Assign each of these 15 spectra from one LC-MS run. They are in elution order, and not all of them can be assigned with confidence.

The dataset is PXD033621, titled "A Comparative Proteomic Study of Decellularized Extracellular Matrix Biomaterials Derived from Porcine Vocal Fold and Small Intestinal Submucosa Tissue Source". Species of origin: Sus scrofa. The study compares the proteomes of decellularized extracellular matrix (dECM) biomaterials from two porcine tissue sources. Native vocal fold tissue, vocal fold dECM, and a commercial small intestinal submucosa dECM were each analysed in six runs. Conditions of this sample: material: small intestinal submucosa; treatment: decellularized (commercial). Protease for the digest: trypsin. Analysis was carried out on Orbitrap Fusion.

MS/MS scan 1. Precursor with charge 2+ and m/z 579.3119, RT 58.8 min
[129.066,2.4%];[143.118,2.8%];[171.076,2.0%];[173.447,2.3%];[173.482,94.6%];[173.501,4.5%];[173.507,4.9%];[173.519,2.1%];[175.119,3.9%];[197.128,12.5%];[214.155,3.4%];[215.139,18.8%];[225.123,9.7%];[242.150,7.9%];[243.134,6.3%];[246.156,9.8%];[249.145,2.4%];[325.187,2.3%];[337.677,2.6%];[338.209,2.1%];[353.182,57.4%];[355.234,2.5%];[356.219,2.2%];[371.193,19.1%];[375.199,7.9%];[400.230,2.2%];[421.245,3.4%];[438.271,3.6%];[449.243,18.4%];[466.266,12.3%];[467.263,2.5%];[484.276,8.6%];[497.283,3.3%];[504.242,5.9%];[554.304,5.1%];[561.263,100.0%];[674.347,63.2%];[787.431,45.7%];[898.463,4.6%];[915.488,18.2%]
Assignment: ELQLLGEEAR
Certainty: 0.99
Runners-up: none in contention
Precursor error: +0.4 ppm
Fragment ions: 561.263 is y5, 674.347 is y6, 353.182 is b3-H2O, 787.431 is y7, 371.193 is b3, 215.139 is a2, 449.243 is y8-H2O^2+, 915.488 is y8, 466.266 is b4-H2O, 246.156 is y2, 225.123 is b2-H2O, 484.276 is b4, 375.199 is y3, 242.150 is internal LQ, 243.134 is b2, 504.242 is y4, 898.463 is y8-NH3, 175.119 is y1, 214.155 is internal LQ-CO, 337.677 is y6^2+, 355.234 is internal LQL

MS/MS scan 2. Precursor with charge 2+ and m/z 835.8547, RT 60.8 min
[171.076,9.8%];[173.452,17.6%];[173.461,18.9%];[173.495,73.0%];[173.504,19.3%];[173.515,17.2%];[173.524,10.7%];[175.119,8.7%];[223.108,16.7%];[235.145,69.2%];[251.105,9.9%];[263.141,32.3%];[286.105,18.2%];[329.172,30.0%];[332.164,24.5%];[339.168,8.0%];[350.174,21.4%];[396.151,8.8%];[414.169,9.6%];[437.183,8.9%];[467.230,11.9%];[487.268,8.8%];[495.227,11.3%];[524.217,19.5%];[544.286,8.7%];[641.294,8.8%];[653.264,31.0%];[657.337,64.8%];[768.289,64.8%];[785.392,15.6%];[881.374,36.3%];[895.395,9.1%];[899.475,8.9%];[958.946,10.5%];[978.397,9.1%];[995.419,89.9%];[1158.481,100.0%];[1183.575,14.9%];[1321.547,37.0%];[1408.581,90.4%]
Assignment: VYSYYNLDESC[Carboxymethyl]TR
Certainty: 0.99
Runners-up: none in contention
Precursor error: +1.1 ppm
Fragment ions: 1158.481 is y9, 1408.581 is y11, 995.419 is y8, 235.145 is a2, 768.289 is y6, 1321.547 is y10, 881.374 is y7, 263.141 is b2, 653.264 is y5, 332.164 is b3-H2O, 350.174 is b3, 524.217 is y4, 223.108 is internal YS-CO, 495.227 is b4-H2O, 251.105 is internal YS, 414.169 is internal YSY, 978.397 is y8-NH3, 437.183 is y3, 175.119 is y1

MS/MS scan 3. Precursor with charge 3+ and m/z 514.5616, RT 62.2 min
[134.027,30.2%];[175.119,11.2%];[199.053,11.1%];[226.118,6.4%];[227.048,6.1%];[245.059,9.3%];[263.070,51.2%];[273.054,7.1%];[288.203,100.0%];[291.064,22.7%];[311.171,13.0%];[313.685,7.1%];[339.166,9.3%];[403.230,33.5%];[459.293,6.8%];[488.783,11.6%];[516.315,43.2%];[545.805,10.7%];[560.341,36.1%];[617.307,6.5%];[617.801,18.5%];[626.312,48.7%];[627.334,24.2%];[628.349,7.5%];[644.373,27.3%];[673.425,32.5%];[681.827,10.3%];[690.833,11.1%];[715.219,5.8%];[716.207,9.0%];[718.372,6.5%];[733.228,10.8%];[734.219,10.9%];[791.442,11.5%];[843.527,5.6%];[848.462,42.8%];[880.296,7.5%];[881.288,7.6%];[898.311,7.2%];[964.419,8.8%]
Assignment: C[Carboxymethyl]EC[Carboxymethyl]NKGFQLDLR
Certainty: 0.99
Runners-up: none in contention
Precursor error: -1.3 ppm
Fragment ions: 288.203 is y2, 263.070 is a2, 626.312 is y10^2+, 516.315 is y4, 848.462 is y7, 403.230 is y3, 134.027 is a1, 644.373 is y5, 291.064 is b2, 617.801 is y10-NH3^2+, 488.783 is y8^2+, 791.442 is y6, 175.119 is y1, 690.833 is y11^2+, 734.219 is b6-NH3, 733.228 is b6-H2O, 545.805 is y9^2+, 681.827 is y11-H2O^2+, 881.288 is b7-NH3, 880.296 is b7-H2O, 898.311 is b7, 273.054 is b2-H2O, 313.685 is y5-H2O^2+, 617.307 is y10-H2O^2+

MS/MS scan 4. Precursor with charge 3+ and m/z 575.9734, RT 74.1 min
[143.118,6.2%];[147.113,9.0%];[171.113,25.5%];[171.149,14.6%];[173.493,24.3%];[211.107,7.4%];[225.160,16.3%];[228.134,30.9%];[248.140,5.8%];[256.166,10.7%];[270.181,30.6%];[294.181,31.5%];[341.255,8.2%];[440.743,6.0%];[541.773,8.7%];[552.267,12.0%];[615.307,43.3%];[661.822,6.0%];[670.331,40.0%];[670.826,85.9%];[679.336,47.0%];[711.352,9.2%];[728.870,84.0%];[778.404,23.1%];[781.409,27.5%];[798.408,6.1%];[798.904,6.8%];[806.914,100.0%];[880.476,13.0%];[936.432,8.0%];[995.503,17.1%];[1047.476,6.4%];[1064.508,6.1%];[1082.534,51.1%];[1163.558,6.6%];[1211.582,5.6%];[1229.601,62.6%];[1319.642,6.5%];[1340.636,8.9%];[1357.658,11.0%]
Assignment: IGVVQFSDVTKEEFK
Certainty: 0.99
Runners-up: none in contention
Precursor error: -0.1 ppm
Fragment ions: 806.914 is y14^2+, 670.826 is y11-NH3^2+, 728.870 is y12^2+, 1229.601 is y10, 1082.534 is y9, 679.336 is y11^2+, 615.307 is y10^2+, 670.331 is y11-H2O^2+, 294.181 is y2, 228.134 is internal VQ, 270.181 is b3, 781.409 is y6, 171.113 is b2, 778.404 is y13^2+, 995.503 is y8, 880.476 is y7, 552.267 is y4, 1357.658 is y11, 256.166 is internal GVV, 147.113 is y1, 1340.636 is y11-NH3, 541.773 is y9^2+, 798.904 is y14-NH3^2+ 13C, 143.118 is a2, 798.408 is y14-NH3^2+, 440.743 is y7^2+

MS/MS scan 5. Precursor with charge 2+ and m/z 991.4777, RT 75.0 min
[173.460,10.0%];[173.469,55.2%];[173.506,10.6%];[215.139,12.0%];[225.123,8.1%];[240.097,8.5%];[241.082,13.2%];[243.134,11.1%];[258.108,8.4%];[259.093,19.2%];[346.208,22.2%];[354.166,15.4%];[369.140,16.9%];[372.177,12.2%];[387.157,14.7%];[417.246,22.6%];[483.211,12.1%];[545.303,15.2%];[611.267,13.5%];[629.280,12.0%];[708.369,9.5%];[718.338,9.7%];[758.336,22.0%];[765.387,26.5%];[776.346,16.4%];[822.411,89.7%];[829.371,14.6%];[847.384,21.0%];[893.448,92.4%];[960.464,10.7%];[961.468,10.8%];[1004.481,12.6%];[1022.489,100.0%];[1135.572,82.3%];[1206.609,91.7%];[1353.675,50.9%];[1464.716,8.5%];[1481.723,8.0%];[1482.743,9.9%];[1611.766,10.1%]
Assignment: ELEEQFALEAGGYQAGAAK
Certainty: 0.99
Runners-up: none in contention
Precursor error: -1.0 ppm
Fragment ions: 1022.489 is y11, 893.448 is y10, 1206.609 is y13, 822.411 is y9, 1135.572 is y12, 1353.675 is y14, 765.387 is y8, 417.246 is y5, 346.208 is y4, 758.336 is b6-H2O, 847.384 is b7, 259.093 is internal EE, 776.346 is b6, 354.166 is b3-H2O, 545.303 is y6, 829.371 is b7-H2O, 611.267 is b5-H2O, 241.082 is internal EE-H2O, 1004.481 is y11-H2O, 372.177 is b3, 483.211 is b4-H2O, 215.139 is a2, 629.280 is b5, 243.134 is b2, 961.468 is b8 13C, 960.464 is b8, 708.369 is y7, 240.097 is internal EQ-H2O, 1464.716 is y15-NH3, 258.108 is internal EQ, 225.123 is b2-H2O, 1481.723 is y15

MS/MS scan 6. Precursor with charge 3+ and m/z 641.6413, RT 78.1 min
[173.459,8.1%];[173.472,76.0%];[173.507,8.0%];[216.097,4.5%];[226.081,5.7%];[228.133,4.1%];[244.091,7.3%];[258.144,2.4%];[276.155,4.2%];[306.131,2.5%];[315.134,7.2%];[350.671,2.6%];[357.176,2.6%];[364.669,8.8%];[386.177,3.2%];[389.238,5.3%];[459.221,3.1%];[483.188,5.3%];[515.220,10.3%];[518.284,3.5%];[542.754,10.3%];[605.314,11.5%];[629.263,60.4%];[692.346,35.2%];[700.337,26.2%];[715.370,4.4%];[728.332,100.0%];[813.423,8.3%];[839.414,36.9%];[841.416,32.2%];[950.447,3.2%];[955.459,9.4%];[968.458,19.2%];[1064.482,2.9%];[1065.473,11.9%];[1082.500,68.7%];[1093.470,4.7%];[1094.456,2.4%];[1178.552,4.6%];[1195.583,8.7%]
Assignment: RDNENVINEFSSELEK
Certainty: 0.99
Runners-up: none in contention
Precursor error: +0.2 ppm
Fragment ions: 728.332 is b6, 1082.500 is y9, 629.263 is b5, 839.414 is y7, 692.346 is y6, 841.416 is b7, 700.337 is a6, 968.458 is y8, 1065.473 is y9-NH3, 605.314 is y5, 542.754 is b9^2+, 515.220 is b4, 955.459 is b8, 364.669 is b6^2+, 1195.583 is y10, 813.423 is a7, 244.091 is internal NE, 315.134 is b5^2+, 226.081 is internal NE-H2O, 389.238 is y3, 1178.552 is y10-NH3, 216.097 is internal NE-CO, 276.155 is y2, 228.133 is internal IN, 518.284 is y4, 386.177 is b3, 950.447 is y8-H2O, 1064.482 is y9-H2O, 357.176 is internal INE, 306.131 is b5-H2O^2+, 258.144 is y2-H2O

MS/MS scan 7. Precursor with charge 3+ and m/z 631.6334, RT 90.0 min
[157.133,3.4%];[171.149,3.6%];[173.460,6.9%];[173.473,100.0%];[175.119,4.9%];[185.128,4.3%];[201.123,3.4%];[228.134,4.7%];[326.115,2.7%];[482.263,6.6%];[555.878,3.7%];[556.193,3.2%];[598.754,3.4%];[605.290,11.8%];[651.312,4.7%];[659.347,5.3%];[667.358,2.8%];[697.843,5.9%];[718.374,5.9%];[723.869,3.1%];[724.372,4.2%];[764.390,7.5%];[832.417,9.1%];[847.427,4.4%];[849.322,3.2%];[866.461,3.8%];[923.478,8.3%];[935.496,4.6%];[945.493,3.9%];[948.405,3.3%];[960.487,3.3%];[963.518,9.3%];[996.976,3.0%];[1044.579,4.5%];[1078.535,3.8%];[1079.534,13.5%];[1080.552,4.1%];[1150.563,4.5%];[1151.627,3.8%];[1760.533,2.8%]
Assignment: IDDDADGFVINLGQGTDK
Certainty: 0.90
Runners-up: none in contention
Precursor error: -0.8 ppm
Fragment ions: 605.290 is y6, 832.417 is y8, 718.374 is y7, 1044.579 is y10, 945.493 is y9, 201.123 is a2, 948.405 is b9, 849.322 is b8

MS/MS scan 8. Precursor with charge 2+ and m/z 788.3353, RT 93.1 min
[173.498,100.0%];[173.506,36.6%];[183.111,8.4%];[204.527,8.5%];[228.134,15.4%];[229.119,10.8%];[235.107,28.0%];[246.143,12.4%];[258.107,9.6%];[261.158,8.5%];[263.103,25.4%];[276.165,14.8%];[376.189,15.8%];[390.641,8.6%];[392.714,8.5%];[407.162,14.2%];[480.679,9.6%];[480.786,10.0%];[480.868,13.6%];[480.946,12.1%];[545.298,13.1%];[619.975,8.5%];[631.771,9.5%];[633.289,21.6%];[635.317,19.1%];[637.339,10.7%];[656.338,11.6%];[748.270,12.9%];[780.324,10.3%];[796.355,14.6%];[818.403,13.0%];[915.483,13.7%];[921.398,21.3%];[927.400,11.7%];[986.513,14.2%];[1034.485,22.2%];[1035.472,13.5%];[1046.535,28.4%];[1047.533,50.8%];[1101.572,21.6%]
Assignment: DFIQEYSTQGC[Carboxymethyl]QV
Certainty: 0.99
Runners-up: none in contention
Precursor error: +0.1 ppm
Fragment ions: 235.107 is a2, 263.103 is b2, 633.289 is b5, 376.189 is b3, 228.134 is y2-H2O, 796.355 is b6, 407.162 is y3, 246.143 is y2, 229.119 is y2-NH3, 780.324 is y7

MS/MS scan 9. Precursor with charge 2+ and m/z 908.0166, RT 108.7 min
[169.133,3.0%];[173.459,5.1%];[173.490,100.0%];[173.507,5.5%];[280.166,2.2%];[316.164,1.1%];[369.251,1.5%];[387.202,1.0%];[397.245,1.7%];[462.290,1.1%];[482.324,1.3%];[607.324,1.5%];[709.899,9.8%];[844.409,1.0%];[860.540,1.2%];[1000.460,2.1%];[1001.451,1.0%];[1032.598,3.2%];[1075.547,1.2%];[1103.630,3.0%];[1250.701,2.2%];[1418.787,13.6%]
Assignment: ISPVPAFAGDTIALTITK
Certainty: 0.90
Runners-up: none in contention
Precursor error: -0.2 ppm
Fragment ions: 1418.787 is y14, 709.899 is y14^2+, 1032.598 is y10, 1103.630 is y11, 1250.701 is y12, 280.166 is b3-H2O, 397.245 is b4, 369.251 is a4, 860.540 is y8, 316.164 is internal PAF, 462.290 is y4, 387.202 is internal PAFA

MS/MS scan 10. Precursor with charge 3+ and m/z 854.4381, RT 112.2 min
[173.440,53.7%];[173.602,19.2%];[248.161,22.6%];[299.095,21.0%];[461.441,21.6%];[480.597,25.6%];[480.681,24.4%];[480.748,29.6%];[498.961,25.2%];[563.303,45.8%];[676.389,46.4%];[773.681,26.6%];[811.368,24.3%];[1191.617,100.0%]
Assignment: C[Carboxymethyl]TVTGAGIGPTIQIGEETVITVDTK
Certainty: 0.60
Runners-up: none in contention
Fragment ions: 1191.617 is y11, 676.389 is y6, 563.303 is y5, 248.161 is y2

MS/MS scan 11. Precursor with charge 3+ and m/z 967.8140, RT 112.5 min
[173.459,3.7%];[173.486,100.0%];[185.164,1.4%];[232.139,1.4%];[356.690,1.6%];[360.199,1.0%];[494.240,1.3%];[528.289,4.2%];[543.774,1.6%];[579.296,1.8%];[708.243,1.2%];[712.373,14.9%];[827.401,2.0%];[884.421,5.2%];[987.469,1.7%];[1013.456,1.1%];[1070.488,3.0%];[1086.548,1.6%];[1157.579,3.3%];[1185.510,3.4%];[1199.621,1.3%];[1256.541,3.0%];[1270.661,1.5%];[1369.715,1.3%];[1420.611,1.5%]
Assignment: LVPDTPYSVNIVALYADGEGDPSPAQGR
Certainty: 0.90
Runners-up: none in contention
Precursor error: +0.3 ppm
Fragment ions: 712.373 is y7, 884.421 is y9, 528.289 is y5, 1185.510 is y12, 1070.488 is y11, 1256.541 is y13, 827.401 is y8, 356.690 is y7^2+, 1086.548 is b10, 232.139 is y2, 185.164 is a2, 1199.621 is b11, 1013.456 is y10, 360.199 is y3

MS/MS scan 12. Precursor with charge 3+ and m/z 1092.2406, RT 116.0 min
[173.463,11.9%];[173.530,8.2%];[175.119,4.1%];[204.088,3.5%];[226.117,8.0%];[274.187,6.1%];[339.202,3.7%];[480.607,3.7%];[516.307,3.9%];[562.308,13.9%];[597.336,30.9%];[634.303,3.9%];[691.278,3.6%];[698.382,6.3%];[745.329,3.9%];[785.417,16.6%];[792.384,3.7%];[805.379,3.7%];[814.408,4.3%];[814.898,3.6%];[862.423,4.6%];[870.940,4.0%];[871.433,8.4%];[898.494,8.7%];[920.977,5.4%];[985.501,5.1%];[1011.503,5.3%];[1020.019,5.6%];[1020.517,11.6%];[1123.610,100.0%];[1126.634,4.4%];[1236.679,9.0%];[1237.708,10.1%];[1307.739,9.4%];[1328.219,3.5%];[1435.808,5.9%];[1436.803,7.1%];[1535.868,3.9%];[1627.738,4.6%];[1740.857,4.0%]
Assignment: C[Carboxymethyl]TATNAAGTTQSHVLLLVQALPQISTPPEVR
Certainty: 0.90
Runners-up: none in contention
Precursor error: -0.8 ppm
Fragment ions: 1123.610 is y10, 597.336 is y5, 785.417 is y7, 562.308 is y10^2+, 1020.517 is b20^2+ 13C, 1307.739 is y12, 1236.679 is y11, 898.494 is y8, 226.117 is internal PQ, 1436.803 is y13 13C, 698.382 is y6, 274.187 is y2, 1435.808 is y13, 1020.019 is b20^2+, 1011.503 is b20-NH3^2+, 862.423 is b17-NH3^2+, 175.119 is y1, 870.940 is b17^2+, 1740.857 is b17, 805.379 is b16-H2O^2+, 339.202 is internal LPQ, 691.278 is b7, 1328.219 is y25^2+

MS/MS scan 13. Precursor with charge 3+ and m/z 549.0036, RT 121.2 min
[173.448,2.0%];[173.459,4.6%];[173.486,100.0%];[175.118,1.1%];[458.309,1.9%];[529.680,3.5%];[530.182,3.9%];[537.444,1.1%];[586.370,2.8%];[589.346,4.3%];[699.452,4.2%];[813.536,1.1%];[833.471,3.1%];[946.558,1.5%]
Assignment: HLIPGAPFLLQALVR
Certainty: 0.90
Runners-up: none in contention
Precursor error: +0.9 ppm
Fragment ions: 589.346 is b6, 699.452 is y6, 833.471 is b8, 586.370 is y5, 458.309 is y4, 946.558 is b9, 175.118 is y1

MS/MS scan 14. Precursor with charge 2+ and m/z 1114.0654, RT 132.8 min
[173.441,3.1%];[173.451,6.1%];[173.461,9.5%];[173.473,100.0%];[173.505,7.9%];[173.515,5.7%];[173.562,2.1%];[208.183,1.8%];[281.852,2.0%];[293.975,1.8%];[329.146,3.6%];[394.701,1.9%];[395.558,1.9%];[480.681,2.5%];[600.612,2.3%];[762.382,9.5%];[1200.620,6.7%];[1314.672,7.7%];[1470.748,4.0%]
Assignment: NDVLDSLGVNPDLLPEDFVR
Certainty: 0.90
Runners-up: none in contention
Precursor error: -0.3 ppm
Fragment ions: 762.382 is y6, 1314.672 is y11, 1200.620 is y10, 1470.748 is y13, 329.146 is b3

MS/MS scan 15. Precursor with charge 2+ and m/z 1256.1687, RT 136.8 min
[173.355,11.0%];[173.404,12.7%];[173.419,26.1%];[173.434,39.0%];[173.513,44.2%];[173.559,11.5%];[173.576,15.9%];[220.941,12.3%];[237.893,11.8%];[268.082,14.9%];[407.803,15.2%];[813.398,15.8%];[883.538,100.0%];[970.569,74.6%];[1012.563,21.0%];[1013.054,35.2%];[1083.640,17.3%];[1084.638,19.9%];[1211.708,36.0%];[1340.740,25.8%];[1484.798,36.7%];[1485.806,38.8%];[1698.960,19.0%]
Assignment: LTASDPLDTLGSEGALSPGGLASLLR
Certainty: 0.90
Runners-up: none in contention
Precursor error: +0.0 ppm
Fragment ions: 883.538 is y9, 970.569 is y10, 1485.806 is y16 13C, 1484.798 is y16, 1211.708 is y13, 1340.740 is y14, 1012.563 is y21^2+, 1084.638 is y11 13C, 1698.960 is y18, 1083.640 is y11, 813.398 is b8